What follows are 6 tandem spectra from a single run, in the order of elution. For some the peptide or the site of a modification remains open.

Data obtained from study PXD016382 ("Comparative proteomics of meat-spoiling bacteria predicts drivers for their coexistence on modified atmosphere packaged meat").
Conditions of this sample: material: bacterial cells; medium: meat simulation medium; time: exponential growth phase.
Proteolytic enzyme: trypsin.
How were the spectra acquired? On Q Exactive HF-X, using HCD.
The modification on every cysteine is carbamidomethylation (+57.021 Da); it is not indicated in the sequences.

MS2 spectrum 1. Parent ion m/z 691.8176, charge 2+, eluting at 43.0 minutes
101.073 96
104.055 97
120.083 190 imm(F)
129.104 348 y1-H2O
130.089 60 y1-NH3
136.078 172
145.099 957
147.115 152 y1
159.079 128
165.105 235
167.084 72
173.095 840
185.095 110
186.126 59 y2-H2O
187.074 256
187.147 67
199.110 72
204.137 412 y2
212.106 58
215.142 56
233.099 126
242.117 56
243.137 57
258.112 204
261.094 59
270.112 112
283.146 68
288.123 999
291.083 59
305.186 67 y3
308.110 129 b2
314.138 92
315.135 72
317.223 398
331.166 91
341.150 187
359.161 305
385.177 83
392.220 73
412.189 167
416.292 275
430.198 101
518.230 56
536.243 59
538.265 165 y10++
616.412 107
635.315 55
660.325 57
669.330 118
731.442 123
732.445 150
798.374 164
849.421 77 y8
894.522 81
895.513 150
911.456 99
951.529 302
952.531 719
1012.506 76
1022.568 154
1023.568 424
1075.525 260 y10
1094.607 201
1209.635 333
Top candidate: FCPECGVDLTGK
Confidence: very likely
Modified residues: only the fixed ones
Further peaks fit a co-eluting peptide: TADAAGYDTVVLGK [z=2] - b2 173.095 | b3 288.123 | y3 317.223 | b4 359.161 | y4 416.292 | b5 430.198 | y6 616.412 | y7 731.442 | y9 951.529 | y10 1022.568

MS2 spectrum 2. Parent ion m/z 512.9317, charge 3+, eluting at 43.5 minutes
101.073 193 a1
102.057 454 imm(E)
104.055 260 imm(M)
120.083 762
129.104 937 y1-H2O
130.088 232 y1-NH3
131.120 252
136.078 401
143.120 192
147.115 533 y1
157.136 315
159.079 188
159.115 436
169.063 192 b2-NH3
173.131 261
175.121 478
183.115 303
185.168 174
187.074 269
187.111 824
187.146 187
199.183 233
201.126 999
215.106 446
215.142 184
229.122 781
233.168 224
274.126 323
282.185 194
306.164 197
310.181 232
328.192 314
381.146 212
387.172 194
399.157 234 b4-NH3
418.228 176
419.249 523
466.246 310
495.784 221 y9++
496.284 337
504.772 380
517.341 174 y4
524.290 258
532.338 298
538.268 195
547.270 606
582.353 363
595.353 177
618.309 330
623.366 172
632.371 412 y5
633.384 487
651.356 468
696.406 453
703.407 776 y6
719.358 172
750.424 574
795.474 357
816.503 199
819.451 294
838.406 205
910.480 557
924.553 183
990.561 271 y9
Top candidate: QGETMSSLADELKK
Confidence: very likely
Modified residues: none

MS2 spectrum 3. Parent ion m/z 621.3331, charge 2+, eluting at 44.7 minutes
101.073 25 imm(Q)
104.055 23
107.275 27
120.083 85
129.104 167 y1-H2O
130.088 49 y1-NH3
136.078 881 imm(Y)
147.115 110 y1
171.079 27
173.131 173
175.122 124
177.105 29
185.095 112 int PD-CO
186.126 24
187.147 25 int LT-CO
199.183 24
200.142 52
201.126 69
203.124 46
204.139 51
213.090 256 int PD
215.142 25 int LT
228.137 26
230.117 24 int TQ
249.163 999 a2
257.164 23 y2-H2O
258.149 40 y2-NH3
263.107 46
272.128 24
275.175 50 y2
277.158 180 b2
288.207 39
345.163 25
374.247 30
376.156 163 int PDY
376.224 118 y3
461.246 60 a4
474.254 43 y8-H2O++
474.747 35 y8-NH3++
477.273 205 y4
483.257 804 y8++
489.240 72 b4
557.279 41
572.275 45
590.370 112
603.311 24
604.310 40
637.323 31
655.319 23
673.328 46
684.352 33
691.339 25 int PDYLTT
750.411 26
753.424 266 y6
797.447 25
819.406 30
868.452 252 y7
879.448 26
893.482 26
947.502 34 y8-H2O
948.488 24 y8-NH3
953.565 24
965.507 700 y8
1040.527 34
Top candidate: YLPDYLTTQK
Confidence: near certain
Modified residues: none

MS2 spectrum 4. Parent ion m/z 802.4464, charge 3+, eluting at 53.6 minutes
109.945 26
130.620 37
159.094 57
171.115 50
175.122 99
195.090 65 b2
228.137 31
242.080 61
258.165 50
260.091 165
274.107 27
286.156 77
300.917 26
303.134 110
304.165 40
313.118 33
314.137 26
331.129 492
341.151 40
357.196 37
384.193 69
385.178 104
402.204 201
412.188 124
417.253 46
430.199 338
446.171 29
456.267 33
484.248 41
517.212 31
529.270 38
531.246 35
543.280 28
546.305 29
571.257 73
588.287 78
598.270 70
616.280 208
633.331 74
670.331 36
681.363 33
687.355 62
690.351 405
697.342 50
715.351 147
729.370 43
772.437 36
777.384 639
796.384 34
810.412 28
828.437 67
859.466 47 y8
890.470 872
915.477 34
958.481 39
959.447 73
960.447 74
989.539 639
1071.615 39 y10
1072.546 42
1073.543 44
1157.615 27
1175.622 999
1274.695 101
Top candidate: GHVGATMPGSVLQVLVSPGDKVEK
Confidence: toss-up

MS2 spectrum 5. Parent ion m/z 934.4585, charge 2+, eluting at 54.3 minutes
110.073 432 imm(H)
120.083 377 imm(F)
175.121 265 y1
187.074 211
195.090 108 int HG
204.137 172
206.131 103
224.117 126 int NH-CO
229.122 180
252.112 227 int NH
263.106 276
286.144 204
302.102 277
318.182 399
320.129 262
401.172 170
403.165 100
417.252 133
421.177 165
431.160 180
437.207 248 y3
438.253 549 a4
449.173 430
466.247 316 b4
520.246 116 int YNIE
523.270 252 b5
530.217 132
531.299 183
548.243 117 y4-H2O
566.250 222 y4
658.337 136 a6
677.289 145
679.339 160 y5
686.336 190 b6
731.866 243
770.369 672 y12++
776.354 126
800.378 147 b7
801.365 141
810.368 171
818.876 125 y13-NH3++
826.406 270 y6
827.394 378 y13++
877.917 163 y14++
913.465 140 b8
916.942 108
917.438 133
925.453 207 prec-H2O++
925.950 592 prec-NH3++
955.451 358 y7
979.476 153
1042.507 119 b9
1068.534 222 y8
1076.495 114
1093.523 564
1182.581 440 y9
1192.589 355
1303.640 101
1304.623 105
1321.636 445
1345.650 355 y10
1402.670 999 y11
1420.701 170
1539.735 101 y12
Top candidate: LTNHGYNIEFIEMMR
Confidence: near certain
Modified residues: none

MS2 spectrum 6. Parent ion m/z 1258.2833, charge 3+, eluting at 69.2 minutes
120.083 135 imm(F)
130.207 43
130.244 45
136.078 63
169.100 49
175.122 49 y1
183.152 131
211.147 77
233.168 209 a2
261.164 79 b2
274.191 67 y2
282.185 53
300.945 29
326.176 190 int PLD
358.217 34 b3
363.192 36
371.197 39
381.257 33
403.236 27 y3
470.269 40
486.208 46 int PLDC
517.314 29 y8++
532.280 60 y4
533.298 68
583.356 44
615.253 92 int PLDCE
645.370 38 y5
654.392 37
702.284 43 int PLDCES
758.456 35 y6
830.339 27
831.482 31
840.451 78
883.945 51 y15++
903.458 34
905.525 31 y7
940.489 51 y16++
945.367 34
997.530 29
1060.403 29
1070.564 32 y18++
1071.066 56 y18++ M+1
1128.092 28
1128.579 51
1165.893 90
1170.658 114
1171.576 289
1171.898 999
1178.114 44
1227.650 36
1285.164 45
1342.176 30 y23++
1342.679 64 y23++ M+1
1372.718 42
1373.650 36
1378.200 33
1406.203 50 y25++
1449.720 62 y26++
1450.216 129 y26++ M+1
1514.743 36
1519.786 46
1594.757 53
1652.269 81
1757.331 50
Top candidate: FIPLDCESGADDVVDFILSNSNESDKFLIEEVR
Confidence: very likely
Modified residues: only the fixed ones